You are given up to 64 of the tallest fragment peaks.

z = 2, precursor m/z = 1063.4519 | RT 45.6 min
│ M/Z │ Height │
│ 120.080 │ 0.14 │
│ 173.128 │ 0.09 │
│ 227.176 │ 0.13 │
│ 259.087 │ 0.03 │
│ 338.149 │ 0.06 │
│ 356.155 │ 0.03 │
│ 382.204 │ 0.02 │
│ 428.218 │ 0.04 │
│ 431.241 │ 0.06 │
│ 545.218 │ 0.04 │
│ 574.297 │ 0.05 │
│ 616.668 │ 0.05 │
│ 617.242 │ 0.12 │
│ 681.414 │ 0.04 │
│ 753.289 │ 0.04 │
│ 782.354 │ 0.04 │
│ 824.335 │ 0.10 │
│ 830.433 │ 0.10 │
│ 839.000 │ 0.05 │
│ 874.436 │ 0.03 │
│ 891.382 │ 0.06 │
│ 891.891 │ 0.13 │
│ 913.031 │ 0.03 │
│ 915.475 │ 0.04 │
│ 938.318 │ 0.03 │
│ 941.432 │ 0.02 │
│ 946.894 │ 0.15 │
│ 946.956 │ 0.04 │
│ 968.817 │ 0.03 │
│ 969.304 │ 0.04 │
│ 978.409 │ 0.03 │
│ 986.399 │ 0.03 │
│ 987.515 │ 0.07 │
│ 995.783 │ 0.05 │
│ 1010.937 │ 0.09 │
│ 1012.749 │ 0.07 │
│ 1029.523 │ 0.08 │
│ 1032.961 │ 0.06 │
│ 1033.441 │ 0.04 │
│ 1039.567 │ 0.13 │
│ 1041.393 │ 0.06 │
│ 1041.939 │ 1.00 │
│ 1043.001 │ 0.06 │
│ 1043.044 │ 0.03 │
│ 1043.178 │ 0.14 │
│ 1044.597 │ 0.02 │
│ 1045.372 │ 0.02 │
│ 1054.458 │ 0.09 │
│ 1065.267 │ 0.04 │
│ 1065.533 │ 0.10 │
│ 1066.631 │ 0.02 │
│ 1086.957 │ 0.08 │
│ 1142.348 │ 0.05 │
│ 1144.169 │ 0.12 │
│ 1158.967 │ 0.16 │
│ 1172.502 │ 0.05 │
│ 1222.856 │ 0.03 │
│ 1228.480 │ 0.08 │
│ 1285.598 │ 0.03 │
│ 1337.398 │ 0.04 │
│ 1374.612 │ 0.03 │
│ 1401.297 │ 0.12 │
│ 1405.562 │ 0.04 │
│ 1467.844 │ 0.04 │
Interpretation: (+43.01)-PSQMEHAMETMMFTFHK
Certainty: 40%
Runners-up: other, probability 60%
Annotated peaks: {"y3": 431.241, "y7": 941.432, "b3": 356.155, "b6": 753.289, "b7": 824.335, "b3-H2O": 338.149, "parent-H2O^2": 1054.458, "imm. F": 120.080}

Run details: The sample was prepared from Homo sapiens. Sample conditions: strain: HepaRG; material: differentiated HepaRG cells. Digest: trypsin. Run on 6550 iFunnel Q-TOF LC/MS.